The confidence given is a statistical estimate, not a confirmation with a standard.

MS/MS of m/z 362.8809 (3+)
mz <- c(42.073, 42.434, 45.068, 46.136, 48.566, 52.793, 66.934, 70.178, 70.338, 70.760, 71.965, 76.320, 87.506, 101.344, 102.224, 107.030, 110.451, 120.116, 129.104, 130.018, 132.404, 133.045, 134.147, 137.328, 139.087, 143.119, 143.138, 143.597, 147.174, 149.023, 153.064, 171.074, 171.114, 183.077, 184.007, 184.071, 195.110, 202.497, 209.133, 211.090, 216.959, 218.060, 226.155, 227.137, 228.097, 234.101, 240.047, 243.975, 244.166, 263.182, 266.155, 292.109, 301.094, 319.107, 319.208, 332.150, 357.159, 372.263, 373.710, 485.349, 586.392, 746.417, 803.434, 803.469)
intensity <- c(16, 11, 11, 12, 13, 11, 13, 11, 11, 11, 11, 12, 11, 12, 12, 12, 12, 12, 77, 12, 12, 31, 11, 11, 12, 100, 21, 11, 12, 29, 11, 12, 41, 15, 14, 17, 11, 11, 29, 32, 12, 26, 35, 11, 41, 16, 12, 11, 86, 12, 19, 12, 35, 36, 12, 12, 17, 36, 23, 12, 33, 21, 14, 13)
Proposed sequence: GLLGC(cam)TIKPK - 0.99
Mods: carbamidomethylation on C5
Mass error: -5.4 ppm
Matched intensity: 37%
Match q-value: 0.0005
Protein match: Ribulose bisphosphate carboxylase large chain (rbcL, P00877)
Residues: 168-177
Precursor neutral mass: 1085.621 Da
Assignments:
- a2, 143.119
- y2, 244.166
- b2, 171.114
- y3, 372.263
- int(GC(cam)T), 319.107
- y2-18, 226.155
- int(GC(cam)T-18), 301.094
- y5, 586.392
- y6^2+, 373.710
- y6, 746.417
- y7, 803.434
- y4, 485.349
- y2-17, 227.137

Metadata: Taxon: Chlamydomonas reinhardtii. Sample conditions: strain: CC-503 cw92 mt+; material: cells; extract: nuclear proteins; medium: TAP medium; time: 24 h. The enzyme used for digestion was trypsin. MS used: maXis.